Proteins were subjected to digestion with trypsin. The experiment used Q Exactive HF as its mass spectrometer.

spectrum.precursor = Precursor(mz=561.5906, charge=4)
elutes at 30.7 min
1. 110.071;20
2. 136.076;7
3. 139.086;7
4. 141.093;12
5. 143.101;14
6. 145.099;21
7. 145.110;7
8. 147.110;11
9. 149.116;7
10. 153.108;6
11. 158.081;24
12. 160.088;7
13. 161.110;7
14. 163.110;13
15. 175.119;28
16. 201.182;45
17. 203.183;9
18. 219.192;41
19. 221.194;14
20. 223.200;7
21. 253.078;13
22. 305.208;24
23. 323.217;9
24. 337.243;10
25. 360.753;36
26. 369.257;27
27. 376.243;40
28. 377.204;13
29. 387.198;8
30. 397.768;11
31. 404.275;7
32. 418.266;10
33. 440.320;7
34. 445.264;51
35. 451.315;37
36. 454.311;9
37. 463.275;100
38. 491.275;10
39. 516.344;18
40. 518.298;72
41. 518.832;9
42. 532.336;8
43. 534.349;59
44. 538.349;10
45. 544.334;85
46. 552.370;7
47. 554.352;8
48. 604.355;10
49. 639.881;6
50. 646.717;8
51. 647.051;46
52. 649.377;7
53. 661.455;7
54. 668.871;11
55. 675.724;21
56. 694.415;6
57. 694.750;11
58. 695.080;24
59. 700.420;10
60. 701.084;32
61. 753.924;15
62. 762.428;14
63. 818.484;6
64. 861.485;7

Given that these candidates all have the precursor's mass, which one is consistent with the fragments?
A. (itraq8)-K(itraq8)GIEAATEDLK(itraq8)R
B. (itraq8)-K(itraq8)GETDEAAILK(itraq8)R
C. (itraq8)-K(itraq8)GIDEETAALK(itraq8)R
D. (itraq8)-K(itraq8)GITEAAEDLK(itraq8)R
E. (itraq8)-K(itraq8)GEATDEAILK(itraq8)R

Choose A, (itraq8)-K(itraq8)GIEAATEDLK(itraq8)R.

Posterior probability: 0.99
Labelled peaks:
* 175.119 = y1
* 360.753 = y3(2+)
* 418.266 = y4(2+)
* 604.355 = y8(2+)
* 668.871 = y9(2+)
* 753.924 = y11(2+)
* 369.257 = b1(2+)
* 397.768 = b2(2+)
* 454.311 = b3(2+)
* 518.832 = b4(2+)
* 554.352 = b5(2+)
* 762.428 = b9(2+)